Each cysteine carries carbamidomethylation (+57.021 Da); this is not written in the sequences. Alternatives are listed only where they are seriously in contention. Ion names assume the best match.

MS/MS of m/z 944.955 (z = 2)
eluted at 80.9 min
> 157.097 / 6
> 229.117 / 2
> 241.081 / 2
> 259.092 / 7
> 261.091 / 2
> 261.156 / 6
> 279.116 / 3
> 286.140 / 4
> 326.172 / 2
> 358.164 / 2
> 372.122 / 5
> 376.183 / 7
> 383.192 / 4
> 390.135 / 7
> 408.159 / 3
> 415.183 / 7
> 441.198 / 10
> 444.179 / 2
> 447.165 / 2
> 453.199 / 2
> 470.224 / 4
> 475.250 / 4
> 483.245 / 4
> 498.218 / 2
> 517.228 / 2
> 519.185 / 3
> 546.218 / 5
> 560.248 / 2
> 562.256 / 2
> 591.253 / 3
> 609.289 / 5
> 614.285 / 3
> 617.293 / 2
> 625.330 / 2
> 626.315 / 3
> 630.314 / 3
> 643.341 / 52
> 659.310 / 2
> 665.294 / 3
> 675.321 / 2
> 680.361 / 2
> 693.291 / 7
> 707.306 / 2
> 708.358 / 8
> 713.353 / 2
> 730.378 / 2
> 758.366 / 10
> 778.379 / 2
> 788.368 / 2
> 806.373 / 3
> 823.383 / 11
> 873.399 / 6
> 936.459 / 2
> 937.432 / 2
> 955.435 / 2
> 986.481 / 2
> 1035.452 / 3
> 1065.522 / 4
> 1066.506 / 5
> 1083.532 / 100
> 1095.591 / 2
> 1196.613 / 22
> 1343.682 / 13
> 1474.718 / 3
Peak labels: 157.097 [b(2)], 229.117 [internal-VE], 241.081 [internal-EE-H2O], 259.092 [internal-EE], 261.091 [internal-EM], 261.156 [y(2)], 279.116 [internal-MF], 286.140 [b(3)], 326.172 [internal-PLD], 372.122 [internal-EEM-H2O], 376.183 [y(3)], 383.192 [internal-DPAV], 390.135 [internal-EEM], 408.159 [internal-EMF], 415.183 [b(4)], 441.198 [internal-PLDD], 475.250 [y(4)], 546.218 [b(5)], 609.289 [internal-PLDDPA], 625.330 [y(6)-H2O], 626.315 [y(6)-NH3], 643.341 [y(6)], 665.294 [a(6)], 693.291 [b(6)], 758.366 [y(7)], 778.379 [a(7)], 788.368 [b(7)-H2O], 806.373 [b(7)], 873.399 [y(8)], 986.481 [y(9)], 1065.522 [y(10)-H2O], 1066.506 [y(10)-NH3], 1083.532 [y(10)], 1196.613 [y(11)], 1343.682 [y(12)], 1474.718 [y(13)]
Possible sequences:
1) GVEEMFLPLDDPAVDNK - 99%
Modified residues: none
Elemental formula: C83H129N19O29S
Monoisotopic mass: 1887.8924 Da
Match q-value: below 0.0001
Precursor neutral mass: 1887.895 Da
Order taken from the database: G1-V2, P12-A13, N16-K17

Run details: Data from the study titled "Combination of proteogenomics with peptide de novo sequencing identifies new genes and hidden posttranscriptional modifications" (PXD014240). The sample under study is from Sordaria macrospora. Sample details: strain: R19027 (wild type); genotype: wild type; genome: PRJNA391581; material: mycelium; time: 7 days; medium: BMM liquid medium; method: trypsin digestion, pH 8. Digestion protease: trypsin.